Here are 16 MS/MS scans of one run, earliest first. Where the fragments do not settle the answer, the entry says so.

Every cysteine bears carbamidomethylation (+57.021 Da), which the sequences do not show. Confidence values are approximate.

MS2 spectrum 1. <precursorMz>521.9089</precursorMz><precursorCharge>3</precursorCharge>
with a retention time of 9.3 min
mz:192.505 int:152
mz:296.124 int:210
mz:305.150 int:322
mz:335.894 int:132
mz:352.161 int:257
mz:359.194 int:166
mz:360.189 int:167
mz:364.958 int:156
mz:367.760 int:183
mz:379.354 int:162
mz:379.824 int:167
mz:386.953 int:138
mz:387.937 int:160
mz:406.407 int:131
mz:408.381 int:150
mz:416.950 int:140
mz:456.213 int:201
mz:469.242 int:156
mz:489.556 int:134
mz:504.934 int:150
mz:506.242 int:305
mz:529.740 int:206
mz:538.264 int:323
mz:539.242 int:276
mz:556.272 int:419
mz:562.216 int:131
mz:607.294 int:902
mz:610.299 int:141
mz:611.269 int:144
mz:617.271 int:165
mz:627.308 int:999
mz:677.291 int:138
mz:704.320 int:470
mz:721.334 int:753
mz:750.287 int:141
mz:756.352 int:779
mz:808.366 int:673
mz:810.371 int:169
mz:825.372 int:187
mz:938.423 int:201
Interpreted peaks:
506.24: y4
607.29: y5
721.33: y6
808.37: y7
469.24: b4
556.27: b5
627.31: b6
756.35: b7
529.74: b10 2+
359.19: y3-H2O
538.26: b5-H2O
539.24: b5-NH3
305.15: b6-H2O 2+
825.37: b8-H2O
Sequence: KPENSAESNTEETK, 99%

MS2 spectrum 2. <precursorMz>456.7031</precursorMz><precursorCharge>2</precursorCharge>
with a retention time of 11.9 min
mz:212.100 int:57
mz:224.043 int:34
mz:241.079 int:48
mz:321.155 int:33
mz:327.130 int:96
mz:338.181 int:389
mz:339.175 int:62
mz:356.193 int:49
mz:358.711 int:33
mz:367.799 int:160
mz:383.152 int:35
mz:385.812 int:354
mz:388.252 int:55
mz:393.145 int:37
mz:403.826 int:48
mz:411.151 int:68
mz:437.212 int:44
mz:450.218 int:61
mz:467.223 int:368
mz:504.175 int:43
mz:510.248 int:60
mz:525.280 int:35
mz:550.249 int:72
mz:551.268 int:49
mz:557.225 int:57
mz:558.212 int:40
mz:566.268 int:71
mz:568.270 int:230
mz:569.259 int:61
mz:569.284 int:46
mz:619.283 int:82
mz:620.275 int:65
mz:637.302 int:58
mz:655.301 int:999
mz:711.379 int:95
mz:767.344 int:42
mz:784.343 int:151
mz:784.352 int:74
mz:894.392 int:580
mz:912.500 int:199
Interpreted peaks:
338.18: y2
467.22: y3
568.27: y4
655.30: y5
784.34: y6
321.16: y2-NH3
241.08: b2-NH3
327.13: b3-H2O
Sequence: QESTEYR, 99%

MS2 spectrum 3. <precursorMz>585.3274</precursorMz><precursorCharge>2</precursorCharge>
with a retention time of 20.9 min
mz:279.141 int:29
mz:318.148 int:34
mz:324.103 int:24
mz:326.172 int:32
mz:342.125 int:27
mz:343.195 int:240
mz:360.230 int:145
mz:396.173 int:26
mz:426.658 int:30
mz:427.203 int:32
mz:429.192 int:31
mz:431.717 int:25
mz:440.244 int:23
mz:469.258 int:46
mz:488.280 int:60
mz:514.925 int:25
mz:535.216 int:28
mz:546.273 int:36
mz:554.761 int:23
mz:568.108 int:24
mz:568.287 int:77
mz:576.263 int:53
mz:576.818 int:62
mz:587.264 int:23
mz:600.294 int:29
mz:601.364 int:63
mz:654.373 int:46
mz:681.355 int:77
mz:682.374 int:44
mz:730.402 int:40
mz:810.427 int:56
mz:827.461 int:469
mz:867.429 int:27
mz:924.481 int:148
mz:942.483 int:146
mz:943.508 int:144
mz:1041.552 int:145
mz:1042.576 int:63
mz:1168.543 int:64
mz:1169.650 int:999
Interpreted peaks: none made
Sequence: no confident match

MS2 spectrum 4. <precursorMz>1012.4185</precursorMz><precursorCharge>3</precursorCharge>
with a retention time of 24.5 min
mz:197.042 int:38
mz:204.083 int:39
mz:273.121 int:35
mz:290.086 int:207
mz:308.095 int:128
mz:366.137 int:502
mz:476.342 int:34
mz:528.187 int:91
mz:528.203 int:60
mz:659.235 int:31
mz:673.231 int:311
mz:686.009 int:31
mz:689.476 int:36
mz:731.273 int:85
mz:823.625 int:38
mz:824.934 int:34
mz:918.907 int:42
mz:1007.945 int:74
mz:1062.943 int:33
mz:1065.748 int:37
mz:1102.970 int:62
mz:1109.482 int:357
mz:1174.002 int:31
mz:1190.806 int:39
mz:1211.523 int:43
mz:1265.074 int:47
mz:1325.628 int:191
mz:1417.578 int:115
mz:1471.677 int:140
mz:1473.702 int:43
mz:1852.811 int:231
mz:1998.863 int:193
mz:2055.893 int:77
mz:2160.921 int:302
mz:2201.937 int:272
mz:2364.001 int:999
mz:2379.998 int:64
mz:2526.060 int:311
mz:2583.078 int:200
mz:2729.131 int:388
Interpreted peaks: none made
Sequence: no confident match

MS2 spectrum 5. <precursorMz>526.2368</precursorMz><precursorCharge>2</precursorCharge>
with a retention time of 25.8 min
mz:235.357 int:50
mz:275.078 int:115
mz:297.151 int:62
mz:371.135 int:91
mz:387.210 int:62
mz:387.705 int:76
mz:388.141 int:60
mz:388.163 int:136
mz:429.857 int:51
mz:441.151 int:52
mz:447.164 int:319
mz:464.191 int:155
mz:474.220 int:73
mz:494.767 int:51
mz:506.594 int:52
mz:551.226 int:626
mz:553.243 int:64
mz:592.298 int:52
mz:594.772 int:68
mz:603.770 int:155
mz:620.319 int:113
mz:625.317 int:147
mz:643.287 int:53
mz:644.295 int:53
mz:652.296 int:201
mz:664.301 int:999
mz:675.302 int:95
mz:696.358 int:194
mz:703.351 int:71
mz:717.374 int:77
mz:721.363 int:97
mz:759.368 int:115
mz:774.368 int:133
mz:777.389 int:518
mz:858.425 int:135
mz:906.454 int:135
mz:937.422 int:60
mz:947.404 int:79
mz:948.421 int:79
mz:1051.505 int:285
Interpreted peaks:
464.19: y3
551.23: y4
664.30: y5
777.39: y6
937.42: y7
275.08: b2
388.16: b3
447.16: y3-NH3
759.37: y6-H2O
371.14: b3-NH3
Sequence: NCLLSCER, 99%

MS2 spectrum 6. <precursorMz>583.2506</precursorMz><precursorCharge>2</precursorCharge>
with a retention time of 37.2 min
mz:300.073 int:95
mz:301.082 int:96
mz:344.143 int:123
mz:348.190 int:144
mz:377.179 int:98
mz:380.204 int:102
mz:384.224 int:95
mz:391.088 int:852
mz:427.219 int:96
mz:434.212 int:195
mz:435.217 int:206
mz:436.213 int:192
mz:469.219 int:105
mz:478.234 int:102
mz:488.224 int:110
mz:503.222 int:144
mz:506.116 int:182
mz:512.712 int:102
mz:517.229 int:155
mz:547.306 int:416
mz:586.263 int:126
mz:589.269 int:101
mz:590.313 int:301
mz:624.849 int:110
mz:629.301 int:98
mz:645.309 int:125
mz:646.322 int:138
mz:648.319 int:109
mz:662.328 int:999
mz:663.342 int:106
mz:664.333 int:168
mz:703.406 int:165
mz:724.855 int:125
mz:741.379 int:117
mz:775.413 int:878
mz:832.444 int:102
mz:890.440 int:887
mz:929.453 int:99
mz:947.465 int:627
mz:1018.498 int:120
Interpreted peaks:
434.21: y3
547.31: y4
662.33: y5
775.41: y6
890.44: y7
391.09: b3
645.31: y5-NH3
517.23: y8-NH3 2+
344.14: int(DLD)
Sequence: DCDLDIVCR, 99%

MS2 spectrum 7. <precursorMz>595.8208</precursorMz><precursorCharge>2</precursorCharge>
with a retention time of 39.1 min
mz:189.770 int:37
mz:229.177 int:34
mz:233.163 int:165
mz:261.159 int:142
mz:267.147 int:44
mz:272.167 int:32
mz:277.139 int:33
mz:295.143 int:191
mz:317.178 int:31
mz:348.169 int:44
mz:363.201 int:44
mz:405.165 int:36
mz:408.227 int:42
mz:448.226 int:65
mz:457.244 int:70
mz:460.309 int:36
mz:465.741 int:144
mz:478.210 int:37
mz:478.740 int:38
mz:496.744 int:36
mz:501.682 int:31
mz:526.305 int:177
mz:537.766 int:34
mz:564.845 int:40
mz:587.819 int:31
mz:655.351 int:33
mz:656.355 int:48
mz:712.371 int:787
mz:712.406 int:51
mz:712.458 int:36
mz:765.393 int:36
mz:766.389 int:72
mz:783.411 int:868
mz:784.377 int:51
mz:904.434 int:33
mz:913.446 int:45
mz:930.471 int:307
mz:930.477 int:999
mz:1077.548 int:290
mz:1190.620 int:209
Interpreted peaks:
526.31: y4
655.35: y5
712.37: y6
783.41: y7
930.48: y8
465.74: y8 2+
1077.55: y9
261.16: b2
408.23: b3
765.39: y7-H2O
766.39: y7-NH3
913.45: y8-NH3
784.38: b7-H2O
233.16: a2
267.15: int(FF-CO)
295.14: int(FF)
Sequence: LFFAGEHTIR, 99%

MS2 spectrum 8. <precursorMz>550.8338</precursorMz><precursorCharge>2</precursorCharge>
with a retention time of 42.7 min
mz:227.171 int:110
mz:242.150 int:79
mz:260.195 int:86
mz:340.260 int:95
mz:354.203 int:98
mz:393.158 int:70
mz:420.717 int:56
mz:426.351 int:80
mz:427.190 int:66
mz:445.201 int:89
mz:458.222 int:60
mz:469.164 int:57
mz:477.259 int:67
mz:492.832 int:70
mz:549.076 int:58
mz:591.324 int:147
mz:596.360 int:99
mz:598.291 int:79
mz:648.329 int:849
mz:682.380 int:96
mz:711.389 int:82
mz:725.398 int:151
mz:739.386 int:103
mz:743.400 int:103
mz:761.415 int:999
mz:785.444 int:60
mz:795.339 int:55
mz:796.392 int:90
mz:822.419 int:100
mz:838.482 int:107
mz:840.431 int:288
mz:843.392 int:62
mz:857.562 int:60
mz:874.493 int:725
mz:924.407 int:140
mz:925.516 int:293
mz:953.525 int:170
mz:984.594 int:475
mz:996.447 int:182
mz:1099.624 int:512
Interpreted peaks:
477.26: y5
648.33: y7
761.42: y8
874.49: y9
227.17: b2
340.26: b3
743.40: y8-H2O
Sequence: LLIIGNSSVGK, 30% / LLLIGNSSVGK, 30% / ILIIGNSSVGK, 30%

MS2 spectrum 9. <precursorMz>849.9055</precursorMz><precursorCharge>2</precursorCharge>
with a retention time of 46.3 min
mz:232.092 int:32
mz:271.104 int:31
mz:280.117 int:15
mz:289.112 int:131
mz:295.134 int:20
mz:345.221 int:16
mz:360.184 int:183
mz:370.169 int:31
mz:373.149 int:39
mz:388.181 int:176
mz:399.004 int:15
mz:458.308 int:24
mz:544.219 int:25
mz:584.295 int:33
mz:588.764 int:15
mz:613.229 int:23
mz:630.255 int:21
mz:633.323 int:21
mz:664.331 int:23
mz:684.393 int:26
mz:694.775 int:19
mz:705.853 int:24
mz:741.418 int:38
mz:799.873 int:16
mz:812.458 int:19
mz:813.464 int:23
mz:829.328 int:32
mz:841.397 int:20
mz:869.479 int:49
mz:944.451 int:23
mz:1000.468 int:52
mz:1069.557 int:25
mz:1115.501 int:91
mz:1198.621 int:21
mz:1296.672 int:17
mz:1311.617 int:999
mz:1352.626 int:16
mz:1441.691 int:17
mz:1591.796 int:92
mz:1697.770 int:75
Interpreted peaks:
345.22: y3
458.31: y4
684.39: y6
741.42: y7
812.46: y8
869.48: y9
1069.56: y11
1198.62: y12
1441.69: y14
373.15: b3
630.26: b5
613.23: b5-NH3
841.40: precursor-NH3 2+
Sequence: AWDQEAEGAGPELGLR, 90%

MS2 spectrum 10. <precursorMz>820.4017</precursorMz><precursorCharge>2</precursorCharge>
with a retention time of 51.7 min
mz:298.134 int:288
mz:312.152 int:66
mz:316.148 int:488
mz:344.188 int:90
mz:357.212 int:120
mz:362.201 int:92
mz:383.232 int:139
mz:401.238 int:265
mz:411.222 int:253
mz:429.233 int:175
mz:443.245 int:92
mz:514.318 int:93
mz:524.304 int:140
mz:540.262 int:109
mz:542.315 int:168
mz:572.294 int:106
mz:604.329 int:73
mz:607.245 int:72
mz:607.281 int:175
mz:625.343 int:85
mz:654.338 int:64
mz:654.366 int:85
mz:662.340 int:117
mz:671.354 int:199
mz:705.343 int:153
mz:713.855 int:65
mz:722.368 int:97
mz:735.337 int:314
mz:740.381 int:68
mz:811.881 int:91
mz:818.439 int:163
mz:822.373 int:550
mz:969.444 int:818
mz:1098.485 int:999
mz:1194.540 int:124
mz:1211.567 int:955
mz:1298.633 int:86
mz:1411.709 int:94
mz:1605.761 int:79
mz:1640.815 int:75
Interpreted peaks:
362.20: y3
607.28: y5
735.34: y6
822.37: y7
969.44: y8
1098.49: y9
1211.57: y10
316.15: b3
429.23: b4
542.32: b5
671.35: b6
344.19: y3-H2O
1194.54: y10-NH3
298.13: b3-H2O
411.22: b4-H2O
524.30: b5-H2O
401.24: a4
514.32: a5
811.88: precursor-NH3 2+
443.25: int(DTIL)
Sequence: VDTILEFSQNMNTK, 99%

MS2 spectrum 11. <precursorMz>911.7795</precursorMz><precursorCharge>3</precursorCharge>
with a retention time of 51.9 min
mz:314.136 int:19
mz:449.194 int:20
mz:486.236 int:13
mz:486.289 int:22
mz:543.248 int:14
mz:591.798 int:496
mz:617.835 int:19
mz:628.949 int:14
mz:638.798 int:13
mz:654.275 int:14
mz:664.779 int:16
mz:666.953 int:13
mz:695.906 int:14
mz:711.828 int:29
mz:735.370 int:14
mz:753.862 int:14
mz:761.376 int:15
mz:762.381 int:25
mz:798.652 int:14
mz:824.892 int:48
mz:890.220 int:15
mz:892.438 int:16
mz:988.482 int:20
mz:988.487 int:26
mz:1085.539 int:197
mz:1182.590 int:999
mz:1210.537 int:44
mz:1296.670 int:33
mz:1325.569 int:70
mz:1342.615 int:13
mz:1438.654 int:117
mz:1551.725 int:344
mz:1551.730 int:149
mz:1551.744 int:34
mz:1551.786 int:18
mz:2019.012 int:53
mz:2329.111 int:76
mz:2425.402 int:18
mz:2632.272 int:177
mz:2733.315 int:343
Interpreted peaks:
449.19: y3
988.49: y8
1085.54: y9
1182.59: y10
591.80: y10 2+
1325.57: b11
1438.65: b12
1551.74: b13
824.89: b14 2+
486.24: y8-NH3 2+
654.28: b11-H2O 2+
2733.32: precursor
Sequence: LYGDQCHHNLSLLPPPTELVCNR, 90%

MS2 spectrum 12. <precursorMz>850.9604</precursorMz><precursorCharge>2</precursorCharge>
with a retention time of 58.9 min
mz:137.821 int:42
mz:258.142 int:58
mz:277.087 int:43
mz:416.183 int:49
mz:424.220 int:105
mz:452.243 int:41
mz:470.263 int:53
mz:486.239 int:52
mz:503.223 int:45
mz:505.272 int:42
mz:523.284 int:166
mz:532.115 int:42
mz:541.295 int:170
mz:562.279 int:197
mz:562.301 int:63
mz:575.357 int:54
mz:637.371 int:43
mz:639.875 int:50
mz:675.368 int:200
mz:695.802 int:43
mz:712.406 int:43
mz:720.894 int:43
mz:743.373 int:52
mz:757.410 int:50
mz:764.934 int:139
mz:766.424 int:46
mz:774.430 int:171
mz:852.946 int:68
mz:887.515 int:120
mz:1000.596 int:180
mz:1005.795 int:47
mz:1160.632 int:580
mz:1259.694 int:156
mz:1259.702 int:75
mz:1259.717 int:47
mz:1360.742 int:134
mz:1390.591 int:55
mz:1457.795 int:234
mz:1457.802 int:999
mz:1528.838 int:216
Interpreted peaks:
562.28: y5
675.37: y6
774.43: y7
887.52: y8
1000.60: y9
1160.63: y10
1259.70: y11
1360.74: y12
1457.80: y13
1528.84: y14
764.93: y14 2+
541.30: b6
258.14: y2-H2O
757.41: y7-NH3
720.89: y13-NH3 2+
424.22: b5-H2O
523.28: b6-H2O
Sequence: TAAPTVCLLVLSQAEK, 99%

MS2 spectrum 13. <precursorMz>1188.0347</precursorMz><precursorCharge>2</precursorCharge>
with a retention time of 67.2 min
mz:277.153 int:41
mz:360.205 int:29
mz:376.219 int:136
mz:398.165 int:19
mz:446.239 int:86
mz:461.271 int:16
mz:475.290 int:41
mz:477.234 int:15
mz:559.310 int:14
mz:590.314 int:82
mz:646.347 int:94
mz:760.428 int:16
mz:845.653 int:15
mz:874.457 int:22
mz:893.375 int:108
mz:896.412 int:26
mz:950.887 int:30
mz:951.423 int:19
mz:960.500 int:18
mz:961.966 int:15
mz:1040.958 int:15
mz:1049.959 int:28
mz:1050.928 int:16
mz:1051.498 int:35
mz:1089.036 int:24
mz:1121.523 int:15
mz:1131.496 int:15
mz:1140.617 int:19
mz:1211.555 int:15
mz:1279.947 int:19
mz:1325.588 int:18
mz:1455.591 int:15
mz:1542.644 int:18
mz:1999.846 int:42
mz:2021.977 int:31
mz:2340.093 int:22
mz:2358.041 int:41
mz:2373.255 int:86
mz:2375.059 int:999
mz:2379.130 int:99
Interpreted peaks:
446.24: y4
559.31: y5
646.35: y6
874.46: y8
893.38: y15 2+
950.89: y16 2+
1999.85: y17
1049.96: y18 2+
1131.50: y19 2+
277.15: b2
376.22: b3
475.29: b4
590.31: b5
1040.96: y18-H2O 2+
2375.06: precursor
477.23: int(YVVD)
Sequence: IYVVDPFSECCMDISLSPSR, 99%

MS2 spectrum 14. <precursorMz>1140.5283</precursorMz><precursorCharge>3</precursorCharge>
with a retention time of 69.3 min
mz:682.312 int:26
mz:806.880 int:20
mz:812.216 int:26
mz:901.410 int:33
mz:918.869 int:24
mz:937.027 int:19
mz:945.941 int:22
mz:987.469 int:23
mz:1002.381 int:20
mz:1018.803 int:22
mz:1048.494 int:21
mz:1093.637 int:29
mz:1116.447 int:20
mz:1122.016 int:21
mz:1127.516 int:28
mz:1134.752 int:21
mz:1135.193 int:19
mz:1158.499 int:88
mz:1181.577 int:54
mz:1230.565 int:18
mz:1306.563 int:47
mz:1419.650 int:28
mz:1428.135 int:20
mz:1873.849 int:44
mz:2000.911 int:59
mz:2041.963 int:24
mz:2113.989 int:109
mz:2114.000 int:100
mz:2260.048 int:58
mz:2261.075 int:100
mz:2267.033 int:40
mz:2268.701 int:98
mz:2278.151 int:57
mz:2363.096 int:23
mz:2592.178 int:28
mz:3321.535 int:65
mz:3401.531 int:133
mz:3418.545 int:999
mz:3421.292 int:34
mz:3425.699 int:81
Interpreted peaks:
682.31: y5
1306.56: y10
1419.65: y11
1230.57: b10
901.41: b15 2+
2000.91: b17
2114.00: b18
2261.08: b19
1048.49: b18-H2O 2+
1122.02: b19-H2O 2+
Sequence: YDLLDCHISICSPQVAQLFTDNFDYQTR, 90%

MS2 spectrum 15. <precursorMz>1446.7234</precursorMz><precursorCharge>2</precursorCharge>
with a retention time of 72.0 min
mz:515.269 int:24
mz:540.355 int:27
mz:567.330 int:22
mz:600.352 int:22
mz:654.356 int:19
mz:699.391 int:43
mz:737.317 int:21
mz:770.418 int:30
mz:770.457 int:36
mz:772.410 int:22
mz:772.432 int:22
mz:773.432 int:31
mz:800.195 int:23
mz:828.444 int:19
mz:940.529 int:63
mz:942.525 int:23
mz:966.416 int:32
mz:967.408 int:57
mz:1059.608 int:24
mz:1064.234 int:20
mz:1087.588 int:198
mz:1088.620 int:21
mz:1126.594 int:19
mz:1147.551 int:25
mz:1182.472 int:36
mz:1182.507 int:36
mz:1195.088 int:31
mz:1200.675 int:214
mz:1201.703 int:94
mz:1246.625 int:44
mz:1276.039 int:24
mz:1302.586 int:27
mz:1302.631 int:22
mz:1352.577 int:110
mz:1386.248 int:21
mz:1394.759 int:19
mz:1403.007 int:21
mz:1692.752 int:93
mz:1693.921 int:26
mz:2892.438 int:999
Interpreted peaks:
966.42: y8
1182.47: y10
1352.58: y12
1692.75: y16
515.27: b4
699.39: b6
770.42: b7
940.53: b9
1087.59: b10
1200.68: b11
1693.92: b17-NH3
2892.44: precursor
Sequence: CLQILAAGLFLPGSVGITDPCESGNFR, 90%

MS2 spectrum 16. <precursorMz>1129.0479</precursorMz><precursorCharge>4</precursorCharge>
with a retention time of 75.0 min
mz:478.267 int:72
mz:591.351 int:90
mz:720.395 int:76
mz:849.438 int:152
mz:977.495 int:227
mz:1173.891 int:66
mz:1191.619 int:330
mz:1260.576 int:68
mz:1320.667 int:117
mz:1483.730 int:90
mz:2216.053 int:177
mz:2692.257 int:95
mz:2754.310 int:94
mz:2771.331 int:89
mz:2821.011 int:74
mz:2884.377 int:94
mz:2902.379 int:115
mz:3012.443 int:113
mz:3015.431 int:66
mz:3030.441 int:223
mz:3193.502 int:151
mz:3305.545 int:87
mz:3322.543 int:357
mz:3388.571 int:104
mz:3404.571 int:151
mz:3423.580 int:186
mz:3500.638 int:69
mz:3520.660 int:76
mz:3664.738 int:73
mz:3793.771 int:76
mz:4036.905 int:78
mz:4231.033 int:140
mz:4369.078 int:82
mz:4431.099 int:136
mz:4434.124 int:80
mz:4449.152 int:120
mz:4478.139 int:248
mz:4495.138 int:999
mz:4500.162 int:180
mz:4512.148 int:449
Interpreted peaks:
478.27: y4
591.35: y5
720.40: y6
849.44: y7
977.50: y8
1191.62: y10
1320.67: y11
1483.73: y12
2771.33: b25
2902.38: b26
3030.44: b27
3193.50: b28
3322.54: b29
3423.58: b30
3664.74: b32
3793.77: b33
2754.31: b25-NH3
2884.38: b26-H2O
3012.44: b27-H2O
3305.55: b29-NH3
Sequence: QGVDADINGLRQVLDNLTM(ox)EKSDLEMQYETLQEELM(ox)ALK, 65% / QGVDADINGLRQVLDNLTMEKSDLEM(ox)QYETLQEELM(ox)ALK, 25%

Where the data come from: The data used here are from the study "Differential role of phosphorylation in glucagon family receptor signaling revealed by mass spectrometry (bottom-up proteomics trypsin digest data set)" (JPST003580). Taxonomy: Homo sapiens. Recorded for this sample: strain: FreeStyle 293-F; material: cells; treatment: vehicle (DMSO); time: 10 min. enzyme=trypsin.